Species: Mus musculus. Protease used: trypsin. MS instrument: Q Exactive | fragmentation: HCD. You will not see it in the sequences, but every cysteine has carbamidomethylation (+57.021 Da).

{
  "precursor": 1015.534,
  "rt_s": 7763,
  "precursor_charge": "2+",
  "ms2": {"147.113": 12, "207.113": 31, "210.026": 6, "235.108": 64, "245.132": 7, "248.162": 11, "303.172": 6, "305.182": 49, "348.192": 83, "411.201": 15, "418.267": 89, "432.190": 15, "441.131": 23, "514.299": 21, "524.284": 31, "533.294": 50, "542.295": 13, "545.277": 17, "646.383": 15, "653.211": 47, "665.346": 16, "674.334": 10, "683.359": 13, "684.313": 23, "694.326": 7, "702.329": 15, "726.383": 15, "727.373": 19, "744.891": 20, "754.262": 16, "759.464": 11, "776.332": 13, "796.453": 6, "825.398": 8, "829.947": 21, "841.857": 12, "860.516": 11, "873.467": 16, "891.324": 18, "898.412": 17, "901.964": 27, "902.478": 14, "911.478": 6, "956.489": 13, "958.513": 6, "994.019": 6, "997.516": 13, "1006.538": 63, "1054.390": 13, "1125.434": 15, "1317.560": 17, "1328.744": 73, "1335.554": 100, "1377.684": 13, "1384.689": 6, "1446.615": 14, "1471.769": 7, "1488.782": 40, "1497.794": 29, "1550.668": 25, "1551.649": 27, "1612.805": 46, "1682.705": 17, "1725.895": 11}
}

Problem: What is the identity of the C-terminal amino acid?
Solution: Lysine, K.

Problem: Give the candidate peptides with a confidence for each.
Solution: GGLGSGICPNKETLIDLGTK (very strong, 99%)

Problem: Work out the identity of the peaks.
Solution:
m/z 147.113: y1
m/z 248.162: y2
m/z 305.182: y3
m/z 418.267: y4
m/z 533.294: y5
m/z 646.383: y6
m/z 759.464: y7
m/z 860.516: y8
m/z 1328.744: y12
m/z 1488.782: y13
m/z 744.891: y13^2+
m/z 829.947: y15^2+
m/z 873.467: y16^2+
m/z 901.964: y17^2+
m/z 958.513: y18^2+
m/z 542.295: b7
m/z 702.329: b8
m/z 1384.689: b14
m/z 1497.794: b15
m/z 1612.805: b16
m/z 1725.895: b17
m/z 1471.769: y13-NH3
m/z 411.201: b6-H2O
m/z 524.284: b7-H2O
m/z 684.313: b8-H2O
m/z 514.299: a7
m/z 674.334: a8
m/z 1006.538: precursor-H2O^2+

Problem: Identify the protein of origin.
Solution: Carbamoyl-phosphate synthase [ammonia], mitochondrial (Cps1, Q8C196), residues 593 to 612.

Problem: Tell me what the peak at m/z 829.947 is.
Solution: m/z 829.947 is labelled y15^2+, which refers to the last 15 residues (GICPNKETLIDLGTK), charge 2+.

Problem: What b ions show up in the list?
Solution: b7, b8, b14, b15, b16 and b17.

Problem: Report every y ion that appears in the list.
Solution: y1, y2, y3, y4, y5, y6, y7, y8, y12, y13, y15, y16, y17 and y18.